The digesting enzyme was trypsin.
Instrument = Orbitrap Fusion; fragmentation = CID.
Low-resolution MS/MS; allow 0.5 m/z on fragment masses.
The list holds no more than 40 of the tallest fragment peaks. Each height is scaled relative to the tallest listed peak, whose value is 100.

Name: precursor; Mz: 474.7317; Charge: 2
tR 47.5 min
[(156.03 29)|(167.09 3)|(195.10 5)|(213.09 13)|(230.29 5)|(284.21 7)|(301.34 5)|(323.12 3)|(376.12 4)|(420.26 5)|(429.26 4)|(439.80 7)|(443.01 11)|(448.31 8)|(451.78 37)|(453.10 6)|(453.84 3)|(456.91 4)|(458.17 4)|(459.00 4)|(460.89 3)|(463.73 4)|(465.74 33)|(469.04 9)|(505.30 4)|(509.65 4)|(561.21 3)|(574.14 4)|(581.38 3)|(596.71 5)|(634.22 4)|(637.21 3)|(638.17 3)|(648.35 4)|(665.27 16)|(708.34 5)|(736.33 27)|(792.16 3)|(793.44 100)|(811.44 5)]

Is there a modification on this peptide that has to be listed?
Yes. Modification list: a TMT 6/10/11-plex tag on the N-terminus and carbamidomethylation on C4.

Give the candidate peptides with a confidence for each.
  [TMT6plex]-AFGC[Carbamidomethyl]AGH 0.99

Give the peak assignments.
y1 at 156.03, y2-H2O at 195.10, y2 at 213.09, y3 at 284.21, b1 at 301.34, a2 at 420.26, b2 at 448.31, prec-H2O²⁺ at 465.74, b3 at 505.30, b4 at 665.27, a5 at 708.34, b5 at 736.33, b6 at 793.44

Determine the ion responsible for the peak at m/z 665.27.
The ion b4 gives the peak at m/z 665.27; it corresponds to the first 4 residues (AFGC), charge 1+.

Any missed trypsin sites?
No, none.

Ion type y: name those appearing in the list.
y1, y2 and y3.

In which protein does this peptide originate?
fructose-bisphosphate aldolase (FBA, A0SNW9), residues 298 to 304.